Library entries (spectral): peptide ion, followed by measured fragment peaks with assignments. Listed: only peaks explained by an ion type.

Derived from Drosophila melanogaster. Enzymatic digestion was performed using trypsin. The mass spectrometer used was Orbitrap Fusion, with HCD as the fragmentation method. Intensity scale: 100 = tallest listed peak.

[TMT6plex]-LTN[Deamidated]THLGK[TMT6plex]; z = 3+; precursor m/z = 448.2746
110.071, 100 immonium H
211.119, 4 int. TH-CO
221.103, 1 int. TH-H2O
223.155, 4 int. HL-CO
230.169, 16 cleaved tag
239.113, 8 int. TH
251.150, 2 int. HL
315.259, 3 a1
342.224, 4 y4++
343.253, 7 b1
352.198, 1 int. THL
376.275, 6 y1
390.215, 1 b5-H2O++
392.747, 1 y5++
399.221, 4 b5++
426.291, 1 b2-H2O
433.297, 51 y2
444.302, 5 b2
541.319, 1 b3-H2O
546.381, 36 y3
559.329, 45 b3
632.382, 5 a4
642.366, 11 b4-H2O
660.376, 28 b4
683.440, 2 y4
769.440, 2 a5
797.436, 2 b5
Estimated probability: 0.99

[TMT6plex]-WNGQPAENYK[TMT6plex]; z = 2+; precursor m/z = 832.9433
169.097, 6 int. PA
230.170, 100 cleaved tag
300.129, 4 int. NGQ
376.275, 22 y1
388.253, 14 a1
416.249, 21 b1
502.297, 5 a2
530.294, 18 b2
539.341, 16 y2
587.314, 22 b3
653.381, 18 y3
687.377, 33 a4
715.372, 44 b4
782.423, 15 y4
823.939, 3 precursor-H2O++
824.430, 11 precursor-NH3++
853.460, 7 y5
883.463, 6 b6
932.505, 7 y6-H2O
950.514, 66 y6
1012.503, 10 b7
1126.547, 9 b8
1135.593, 8 y8
1249.636, 13 y9
Estimated probability: 0.99

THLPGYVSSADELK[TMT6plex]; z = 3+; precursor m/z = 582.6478
110.071, 19 immonium H
136.075, 30 immonium Y
155.081, 11 int. PG
159.076, 7 int. SA
217.082, 10 int. DE-CO
230.170, 56 cleaved tag
239.113, 61 b2
245.077, 11 int. DE
274.103, 5 int. SAD
318.144, 7 int. PGY
352.197, 45 b3
376.275, 100 y1
417.210, 5 int. PGYV
489.360, 53 y2
506.272, 9 b5
600.392, 8 y3-H2O
618.402, 11 y3
641.342, 9 a6
669.335, 27 b6
733.429, 20 y4
Estimated probability: 0.99